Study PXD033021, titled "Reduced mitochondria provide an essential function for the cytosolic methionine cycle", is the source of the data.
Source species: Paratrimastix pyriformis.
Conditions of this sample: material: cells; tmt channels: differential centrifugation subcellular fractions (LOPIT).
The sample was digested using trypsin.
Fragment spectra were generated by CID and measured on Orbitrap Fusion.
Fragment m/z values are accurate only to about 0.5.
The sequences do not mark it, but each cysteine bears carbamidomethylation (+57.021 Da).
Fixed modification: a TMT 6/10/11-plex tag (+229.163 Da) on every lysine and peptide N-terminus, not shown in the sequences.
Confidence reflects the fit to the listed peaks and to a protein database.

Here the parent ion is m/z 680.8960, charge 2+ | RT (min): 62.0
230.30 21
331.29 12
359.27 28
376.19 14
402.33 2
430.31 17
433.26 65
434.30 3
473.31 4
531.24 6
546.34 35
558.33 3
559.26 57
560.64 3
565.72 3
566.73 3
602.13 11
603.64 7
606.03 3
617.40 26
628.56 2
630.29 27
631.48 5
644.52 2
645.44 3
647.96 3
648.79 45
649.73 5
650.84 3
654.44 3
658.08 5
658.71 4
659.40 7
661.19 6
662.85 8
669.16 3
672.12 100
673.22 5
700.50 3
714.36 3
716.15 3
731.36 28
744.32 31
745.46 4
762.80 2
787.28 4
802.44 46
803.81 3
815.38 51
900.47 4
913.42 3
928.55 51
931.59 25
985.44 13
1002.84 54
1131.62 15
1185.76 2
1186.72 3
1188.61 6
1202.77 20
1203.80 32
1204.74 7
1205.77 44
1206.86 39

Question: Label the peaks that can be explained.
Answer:
ion	m/z
y1	376.19
y2	433.26
y3	546.34
y4	617.40
y5	731.36
y6	802.44
y7	931.59
b2	430.31
b3	559.26
b4	630.29
b5	744.32
b6	815.38
b7	928.55
b8	985.44
y5-NH3	714.36
y7-H2O	913.42
a1	331.29
a3	531.24
a7	900.47
b1 or y1-NH3	359.27
prec-H2O++	672.12
y2 13C	434.30
b4 13C	631.48
b5 13C	745.46

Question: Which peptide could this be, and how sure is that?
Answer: EAEANAIGK
Reliability: firm, 99%